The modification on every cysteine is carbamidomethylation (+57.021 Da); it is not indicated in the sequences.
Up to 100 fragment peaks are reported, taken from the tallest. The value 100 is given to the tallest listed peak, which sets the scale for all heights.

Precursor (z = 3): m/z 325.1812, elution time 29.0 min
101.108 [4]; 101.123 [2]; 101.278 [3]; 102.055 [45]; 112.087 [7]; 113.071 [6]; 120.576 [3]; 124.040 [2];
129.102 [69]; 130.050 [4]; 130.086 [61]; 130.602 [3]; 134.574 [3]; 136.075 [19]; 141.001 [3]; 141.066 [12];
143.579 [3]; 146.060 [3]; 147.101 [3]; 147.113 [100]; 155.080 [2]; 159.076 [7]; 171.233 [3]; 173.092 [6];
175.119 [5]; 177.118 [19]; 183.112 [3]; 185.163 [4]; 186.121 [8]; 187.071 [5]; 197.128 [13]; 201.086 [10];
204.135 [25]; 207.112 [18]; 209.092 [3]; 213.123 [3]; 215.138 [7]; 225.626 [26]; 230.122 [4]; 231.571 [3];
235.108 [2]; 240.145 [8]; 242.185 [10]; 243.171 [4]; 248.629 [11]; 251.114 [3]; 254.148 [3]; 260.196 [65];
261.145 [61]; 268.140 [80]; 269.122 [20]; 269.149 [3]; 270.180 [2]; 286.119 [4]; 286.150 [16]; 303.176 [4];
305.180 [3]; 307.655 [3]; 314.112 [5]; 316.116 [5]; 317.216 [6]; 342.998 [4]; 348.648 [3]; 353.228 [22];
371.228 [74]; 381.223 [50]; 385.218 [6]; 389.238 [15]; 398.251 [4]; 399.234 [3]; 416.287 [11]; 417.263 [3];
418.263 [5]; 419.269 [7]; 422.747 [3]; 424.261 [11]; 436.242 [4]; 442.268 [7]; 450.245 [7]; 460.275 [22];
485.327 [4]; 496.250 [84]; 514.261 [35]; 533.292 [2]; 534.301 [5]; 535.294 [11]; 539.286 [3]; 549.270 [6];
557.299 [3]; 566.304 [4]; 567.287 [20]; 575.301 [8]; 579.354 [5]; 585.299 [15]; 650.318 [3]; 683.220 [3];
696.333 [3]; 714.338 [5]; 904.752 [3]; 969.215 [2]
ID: ERLDAELK (prob. 0.99)
Molecular formula: C41H72N12O15 | Error: -2.3 ppm | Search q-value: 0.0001 | Precursor neutral mass: 972.522 Da | Order not fixed by the main ion series: none
Peaks accounted for: 147.113: y_1, 260.196: y_2, 130.602: y_2²⁺, 389.238: y_3, 460.275: y_4, 575.301: y_5, 422.747: y_7²⁺, 286.150: b_2, 143.579: b_2²⁺, 399.234: b_3, 514.261: b_4, 585.299: b_5, 714.338: b_6, 129.102: y_1-H2O, 130.086: y_1-NH3, 242.185: y_2-H2O, 243.171: y_2-NH3, 371.228: y_3-H2O, 442.268: y_4-H2O, 268.140: b_2-H2O, 269.122: b_2-NH3, 134.574: b_2-H2O²⁺, 381.223: b_3-H2O, 496.250: b_4-H2O, 248.629: b_4-H2O²⁺, 567.287: b_5-H2O, 696.333: b_6-H2O, 102.055: a_1, 557.299: a_5, 159.076: internal DA-CO, 173.092: internal AE-CO, 187.071: internal DA, 201.086: internal AE, 385.218: internal RLD, 101.108: immonium K, 112.087: immonium R-NH3

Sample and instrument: The biological material was derived from Marchantia polymorpha. The sample: run type: fraction series; material: thallus with rhizoids; pooled conditions: Tak-1, Tak-2, Mpfer-1, Mpmri-1; extract: strong cation exchange fractionation; fraction: SCX fraction 7. Proteins were digested with trypsin. These are HCD spectra acquired on Q Exactive Plus.